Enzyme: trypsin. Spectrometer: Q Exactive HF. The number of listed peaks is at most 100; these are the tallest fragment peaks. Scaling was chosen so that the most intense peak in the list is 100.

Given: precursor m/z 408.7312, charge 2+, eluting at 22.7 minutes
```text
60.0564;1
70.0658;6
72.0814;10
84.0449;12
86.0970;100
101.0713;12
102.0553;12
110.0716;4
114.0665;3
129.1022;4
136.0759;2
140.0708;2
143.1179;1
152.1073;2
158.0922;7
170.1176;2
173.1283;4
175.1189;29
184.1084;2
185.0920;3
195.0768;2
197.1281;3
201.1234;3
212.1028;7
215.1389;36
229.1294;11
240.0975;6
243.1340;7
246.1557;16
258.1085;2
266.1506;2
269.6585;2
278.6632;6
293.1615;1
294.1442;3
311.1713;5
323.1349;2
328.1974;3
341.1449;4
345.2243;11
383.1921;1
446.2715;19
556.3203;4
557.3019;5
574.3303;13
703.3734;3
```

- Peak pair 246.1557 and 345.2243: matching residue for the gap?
  The spacing comes out at 99.0686. That corresponds to valine (V), residue mass 99.0684.

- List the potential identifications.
  1. LEQTVAR (99%)

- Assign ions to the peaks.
  175.1189 y1 | 246.1557 y2 | 345.2243 y3 | 446.2715 y4 | 574.3303 y5 | 703.3734 y6 | 243.1340 b2 | 158.0922 y1-17 | 229.1294 y2-17 | 328.1974 y3-17 | 556.3203 y5-18 | 557.3019 y5-17 | 278.6632 y5-18(2+) | 215.1389 a2 | 173.1283 int TV-28 | 201.1234 int TV | 240.0975 int EQ-18 | 258.1085 int EQ | 72.0814 V immonium | 84.0449 E-18 immonium | 86.0970 L/I immonium | 101.0713 Q immonium | 102.0553 E immonium

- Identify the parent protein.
  Low specificity L-threonine aldolase (GLY1, P37303), residues 52 to 58.

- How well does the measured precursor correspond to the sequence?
  Computed m/z 408.7323, giving -2.8 ppm error.

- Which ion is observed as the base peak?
  The peak at m/z 86.0970 is assigned to L/I immonium, which represents the immonium ion of leucine or isoleucine.